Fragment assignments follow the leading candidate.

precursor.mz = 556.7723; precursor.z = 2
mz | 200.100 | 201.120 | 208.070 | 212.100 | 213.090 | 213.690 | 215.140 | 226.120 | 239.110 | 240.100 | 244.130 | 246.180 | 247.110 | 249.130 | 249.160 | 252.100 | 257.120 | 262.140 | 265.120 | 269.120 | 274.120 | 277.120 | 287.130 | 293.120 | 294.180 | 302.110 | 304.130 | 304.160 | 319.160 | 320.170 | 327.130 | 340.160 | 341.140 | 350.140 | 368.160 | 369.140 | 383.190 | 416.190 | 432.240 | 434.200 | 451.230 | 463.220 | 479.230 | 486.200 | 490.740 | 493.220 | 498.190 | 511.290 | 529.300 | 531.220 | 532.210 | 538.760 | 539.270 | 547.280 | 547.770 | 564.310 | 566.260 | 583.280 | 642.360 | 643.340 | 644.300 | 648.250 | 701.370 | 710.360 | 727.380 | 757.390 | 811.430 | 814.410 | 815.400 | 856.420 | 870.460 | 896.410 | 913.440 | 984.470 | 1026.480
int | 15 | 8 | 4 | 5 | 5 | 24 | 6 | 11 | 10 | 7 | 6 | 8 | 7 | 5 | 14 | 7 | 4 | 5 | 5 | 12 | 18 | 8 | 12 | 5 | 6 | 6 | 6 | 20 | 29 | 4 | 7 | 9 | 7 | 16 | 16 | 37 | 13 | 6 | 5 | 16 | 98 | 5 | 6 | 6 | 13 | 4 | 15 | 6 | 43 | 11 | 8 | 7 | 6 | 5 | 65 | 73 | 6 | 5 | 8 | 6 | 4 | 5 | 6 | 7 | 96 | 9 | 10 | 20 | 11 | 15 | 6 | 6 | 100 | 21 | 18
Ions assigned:
304.16 → y2 +ER
451.23 → y3 +F
564.31 → y4 +I
727.38 → y5 +Y
856.42 → y6 +E
913.44 → y7 +G
984.47 → y8 +A
200.10 → b2 +QA
257.12 → b3 +G
287.13 → y2-NH3
434.20 → y3-NH3
547.28 → y4-NH3
710.36 → y5-NH3
896.41 → y7-NH3
239.11 → b3-H2O
240.10 → b3-NH3
368.16 → b4-H2O
369.14 → b4-NH3
531.22 → b5-H2O
532.21 → b5-NH3
644.30 → b6-H2O
547.77 → prec-H2O 2+
463.22 → internal GEYI
Top candidate: QAGEYIFER
ID confidence: 99%
Molecular formula: C50H73N13O16 | Precursor mass error: +0.2 ppm | Cleavages seen: 7 of 8 | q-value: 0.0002 | Protein match: Methylmalonate-semialdehyde/malonate-semialdehyde dehydrogenase [acylating], mitochondrial (Aldh6a1, Q02253) | Neutral mass: 1111.530 Da | Residues whose order the peaks leave open: E8-R9

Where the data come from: The specimen is from Rattus norvegicus. Primary rat hepatocyte proteins digested and analysed by LC-MS/MS on a Q Exactive HF-X to identify 3-OH-NBP-modified Cys, Lys and Ser sites. The protein sample was treated with trypsin for digestion. Mass spectrometer used: Q Exactive HF-X.